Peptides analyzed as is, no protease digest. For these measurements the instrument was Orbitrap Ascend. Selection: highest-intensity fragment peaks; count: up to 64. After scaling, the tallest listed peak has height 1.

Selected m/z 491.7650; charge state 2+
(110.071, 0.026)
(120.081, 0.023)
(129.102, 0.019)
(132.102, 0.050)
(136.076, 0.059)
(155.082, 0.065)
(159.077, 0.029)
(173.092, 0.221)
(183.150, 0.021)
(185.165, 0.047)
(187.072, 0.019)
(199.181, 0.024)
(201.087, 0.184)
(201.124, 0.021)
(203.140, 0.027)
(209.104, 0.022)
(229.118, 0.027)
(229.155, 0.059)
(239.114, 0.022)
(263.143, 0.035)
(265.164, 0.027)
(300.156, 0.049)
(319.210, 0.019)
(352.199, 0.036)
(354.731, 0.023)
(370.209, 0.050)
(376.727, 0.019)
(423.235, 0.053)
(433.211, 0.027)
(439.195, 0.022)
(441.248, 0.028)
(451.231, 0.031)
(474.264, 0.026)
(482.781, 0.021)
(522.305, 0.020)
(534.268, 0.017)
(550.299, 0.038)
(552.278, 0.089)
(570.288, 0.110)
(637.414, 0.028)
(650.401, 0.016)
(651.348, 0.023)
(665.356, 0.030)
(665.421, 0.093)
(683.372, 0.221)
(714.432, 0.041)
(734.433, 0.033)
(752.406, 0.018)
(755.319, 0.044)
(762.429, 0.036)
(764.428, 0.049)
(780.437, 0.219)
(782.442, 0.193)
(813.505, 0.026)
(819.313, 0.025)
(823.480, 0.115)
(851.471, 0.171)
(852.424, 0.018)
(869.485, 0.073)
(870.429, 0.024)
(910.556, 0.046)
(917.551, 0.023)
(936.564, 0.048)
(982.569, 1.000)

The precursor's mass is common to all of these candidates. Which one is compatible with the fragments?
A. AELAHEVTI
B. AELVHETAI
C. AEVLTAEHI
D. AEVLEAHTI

Option D. Totals of matched b and y ions: 3 for A, 6 for B, 6 for C and 8 for D.

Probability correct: 99%
Peak identities:
y1 132.102
y3 370.209
y4 441.248
y5 570.288
y6 683.372
y7 782.442
b2 201.087
b3 300.156
y3-H2O 352.199
y4-H2O 423.235
y5-H2O 552.278
y7-H2O 764.428
a2 173.092
internal EAHT 439.195
internal LEAH 451.231
imm H 110.071